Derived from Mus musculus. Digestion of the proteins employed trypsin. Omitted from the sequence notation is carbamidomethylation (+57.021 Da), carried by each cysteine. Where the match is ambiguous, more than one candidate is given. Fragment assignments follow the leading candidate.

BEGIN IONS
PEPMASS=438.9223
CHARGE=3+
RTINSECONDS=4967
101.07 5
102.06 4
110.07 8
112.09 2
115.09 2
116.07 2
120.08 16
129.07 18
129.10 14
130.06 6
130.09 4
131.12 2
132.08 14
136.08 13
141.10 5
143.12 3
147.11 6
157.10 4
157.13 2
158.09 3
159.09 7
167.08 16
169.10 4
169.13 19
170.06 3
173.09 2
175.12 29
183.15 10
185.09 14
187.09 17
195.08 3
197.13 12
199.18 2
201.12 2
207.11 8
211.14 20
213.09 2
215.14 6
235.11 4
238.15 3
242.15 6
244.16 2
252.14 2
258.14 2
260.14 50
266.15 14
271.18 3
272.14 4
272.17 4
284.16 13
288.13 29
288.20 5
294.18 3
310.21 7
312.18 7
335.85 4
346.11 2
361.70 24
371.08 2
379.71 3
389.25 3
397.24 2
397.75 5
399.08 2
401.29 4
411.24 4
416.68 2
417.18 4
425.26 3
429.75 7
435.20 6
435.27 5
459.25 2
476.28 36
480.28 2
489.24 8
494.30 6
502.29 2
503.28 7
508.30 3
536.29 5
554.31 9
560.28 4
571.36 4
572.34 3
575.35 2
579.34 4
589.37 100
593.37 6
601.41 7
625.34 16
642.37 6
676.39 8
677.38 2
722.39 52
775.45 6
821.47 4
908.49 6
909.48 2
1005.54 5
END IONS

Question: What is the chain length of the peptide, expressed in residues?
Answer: Length: 12 residues.

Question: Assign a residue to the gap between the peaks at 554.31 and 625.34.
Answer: The distance between the peaks is 71.03, which fits the residue mass of alanine (A), 71.04.

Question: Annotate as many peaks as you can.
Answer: 175.12 = y1 | 312.18 = y2 | 425.26 = y3 | 554.31 = y4 | 625.34 = y5 | 722.39 = y6 | 361.70 = y6 2+ | 821.47 = y7 | 411.24 = y7 2+ | 908.49 = y8 | 1005.54 = y9 | 503.28 = y9 2+ | 335.85 = y9 3+ | 211.14 = b2 | 310.21 = b3 | 494.30 = b5 | 593.37 = b6 | 158.09 = y1-NH3 | 536.29 = y4-H2O | 476.28 = b5-H2O | 575.35 = b6-H2O | 183.15 = a2 | 266.15 = int. VPS-H2O | 284.16 = int. VPS | 294.18 = int. PVP | 480.28 = int. PVPSV | 110.07 = immonium H | 112.09 = immonium R-NH3

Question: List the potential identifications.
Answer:
1. LPVPSVPAT(+27.99)IHR (confidence 90%)